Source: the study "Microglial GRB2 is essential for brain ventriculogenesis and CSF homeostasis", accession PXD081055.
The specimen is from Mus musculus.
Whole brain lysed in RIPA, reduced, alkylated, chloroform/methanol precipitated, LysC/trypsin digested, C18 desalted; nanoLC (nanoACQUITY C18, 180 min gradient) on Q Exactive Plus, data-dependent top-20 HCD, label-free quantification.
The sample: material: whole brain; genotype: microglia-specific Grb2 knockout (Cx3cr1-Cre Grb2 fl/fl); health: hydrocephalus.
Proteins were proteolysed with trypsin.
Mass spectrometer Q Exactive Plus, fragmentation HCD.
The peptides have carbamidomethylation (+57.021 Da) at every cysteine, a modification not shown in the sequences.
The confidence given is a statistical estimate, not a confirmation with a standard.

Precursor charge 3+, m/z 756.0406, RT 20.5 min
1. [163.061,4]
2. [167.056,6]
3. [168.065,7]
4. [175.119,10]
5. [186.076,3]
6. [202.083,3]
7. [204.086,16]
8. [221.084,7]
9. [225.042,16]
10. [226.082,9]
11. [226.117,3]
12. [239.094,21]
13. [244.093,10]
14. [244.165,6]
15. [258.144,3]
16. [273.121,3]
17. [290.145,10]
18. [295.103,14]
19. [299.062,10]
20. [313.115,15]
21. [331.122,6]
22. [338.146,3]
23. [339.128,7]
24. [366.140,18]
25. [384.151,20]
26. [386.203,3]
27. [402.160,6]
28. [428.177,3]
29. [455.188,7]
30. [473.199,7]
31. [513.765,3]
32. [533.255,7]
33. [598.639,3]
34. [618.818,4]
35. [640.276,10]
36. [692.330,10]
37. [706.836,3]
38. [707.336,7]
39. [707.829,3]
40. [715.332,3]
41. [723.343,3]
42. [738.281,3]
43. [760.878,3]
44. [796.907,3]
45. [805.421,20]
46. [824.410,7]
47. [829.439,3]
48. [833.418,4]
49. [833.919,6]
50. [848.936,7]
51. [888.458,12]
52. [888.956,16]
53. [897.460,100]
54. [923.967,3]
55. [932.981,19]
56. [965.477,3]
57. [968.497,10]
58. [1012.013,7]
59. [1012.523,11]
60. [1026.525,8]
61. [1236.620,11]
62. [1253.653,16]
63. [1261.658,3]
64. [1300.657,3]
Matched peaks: y4 533.26 | y7 +PAK 829.44 | y15 2+ 805.42 | y16 2+ +S 848.94 | y17 2+ +P 897.46 | y18 2+ +A 932.98 | y19 2+ +A 968.50 | y20 2+ +S 1012.01 | b2 +EN 244.09 | b3 +S 331.12 | b4 +A 402.16 | b5 +A 473.20 | y2-NH3 258.14 | y3-H2O 386.20 | y15-NH3 2+ 796.91 | y17-H2O 2+ 888.46 | y17-NH3 2+ 888.96 | y18-H2O 2+ 923.97 | b2-H2O 226.08 | b3-H2O 313.12 | b4-H2O 384.15 | b5-H2O 455.19 | internal NS 202.08 | internal PQ 226.12 | internal NSA 273.12 | y20 2+ 13C 1012.52
Top candidate: ENSAAPSPGRPQSASPAKEEQK [90%]
Modified residues: none
Molecular formula: C93H152N30O36
Theoretical neutral mass: 2265.0986 Da
Explained intensity: 53%
Cleavages seen: 8 of 21
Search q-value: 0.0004
Measured neutral mass: 2265.100 Da